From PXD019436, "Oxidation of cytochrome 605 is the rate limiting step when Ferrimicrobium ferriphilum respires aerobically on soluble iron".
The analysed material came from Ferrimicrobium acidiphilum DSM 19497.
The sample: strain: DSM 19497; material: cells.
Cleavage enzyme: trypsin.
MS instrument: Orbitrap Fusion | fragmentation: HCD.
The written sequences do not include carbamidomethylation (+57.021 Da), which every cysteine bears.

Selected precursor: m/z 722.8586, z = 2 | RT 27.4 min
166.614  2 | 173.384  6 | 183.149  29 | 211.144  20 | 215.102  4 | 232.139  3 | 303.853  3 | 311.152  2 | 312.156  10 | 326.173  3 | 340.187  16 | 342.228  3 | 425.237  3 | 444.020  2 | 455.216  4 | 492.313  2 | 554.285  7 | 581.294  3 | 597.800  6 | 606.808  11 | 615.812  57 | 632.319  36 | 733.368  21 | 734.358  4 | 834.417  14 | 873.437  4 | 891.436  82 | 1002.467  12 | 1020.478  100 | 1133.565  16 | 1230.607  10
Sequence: VDPIEGTTPTAMGR
Estimated probability: 99%
Modified residues: none
Molecular formula: C60H101N17O22S
Mass error: -0.1 ppm
Intensity explained: 92%
Bond coverage: 8 of 13
Protein match: Fructose-1,6-bisphosphatase (glpX, A0A0D8FX58)
Observed mass: 1443.703 Da
Cleavage: one end was not made by the enzyme
Order taken from the database: V1-D2, P9-M12, G13-R14
Ion assignments: 1020.478 [y10] | 891.436 [y9] | 615.812 [y12²⁺] | 632.319 [y6] | 183.149 [int. PI-CO] | 733.368 [y7] | 211.144 [int. PI] | 1133.565 [y11] | 340.187 [int. PIE] | 834.417 [y8] | 1002.467 [y10-H2O] | 606.808 [y12-H2O²⁺] | 312.156 [b3] | 1230.607 [y12] | 554.285 [b5] | 455.216 [int. DPIE] | 215.102 [b2] | 326.173 [int. DPI] | 425.237 [b4] | 232.139 [y2]